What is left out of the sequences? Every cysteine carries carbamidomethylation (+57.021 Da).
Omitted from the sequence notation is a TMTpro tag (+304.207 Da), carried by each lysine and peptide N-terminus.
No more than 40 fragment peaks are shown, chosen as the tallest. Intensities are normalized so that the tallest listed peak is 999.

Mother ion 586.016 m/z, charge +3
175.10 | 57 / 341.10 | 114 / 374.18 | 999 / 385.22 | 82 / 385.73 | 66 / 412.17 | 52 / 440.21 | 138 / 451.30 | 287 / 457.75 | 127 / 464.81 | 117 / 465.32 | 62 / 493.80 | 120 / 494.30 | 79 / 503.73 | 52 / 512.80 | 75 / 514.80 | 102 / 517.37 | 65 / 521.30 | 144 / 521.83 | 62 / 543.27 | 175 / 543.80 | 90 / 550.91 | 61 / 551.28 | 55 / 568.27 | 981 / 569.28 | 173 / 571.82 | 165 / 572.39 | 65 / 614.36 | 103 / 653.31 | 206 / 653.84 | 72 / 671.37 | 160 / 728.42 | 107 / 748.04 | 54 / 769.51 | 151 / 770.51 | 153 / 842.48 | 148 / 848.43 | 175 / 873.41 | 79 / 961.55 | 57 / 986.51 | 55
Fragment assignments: 451.30 [y1] | 671.37 [y3] | 728.42 [y4] | 457.75 [y5^2] | 517.37 [b2] | 842.48 [b5] | 514.80 [b6^2] | 543.27 [b7^2] | 653.84 [b9^2] | 571.82 [y7^2 or b8^2] | 614.36 [y2 or b3]
Sequence: LVPVEWGGYK
Assignment confidence: 0.99
Lower-ranked matches: none
Mods: only the fixed ones; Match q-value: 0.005; Observed mass: 1755.026 Da; Cleavage: one end was not made by the enzyme

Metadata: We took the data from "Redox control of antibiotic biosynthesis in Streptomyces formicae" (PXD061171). Species: Streptomyces formicae. Sample conditions: material: whole-cell biomass; medium: SFM agar; time: 5 days growth. Digestion was done with trypsin. These are CID spectra acquired on Orbitrap Eclipse. Expect fragment mass errors of up to 0.5 m/z.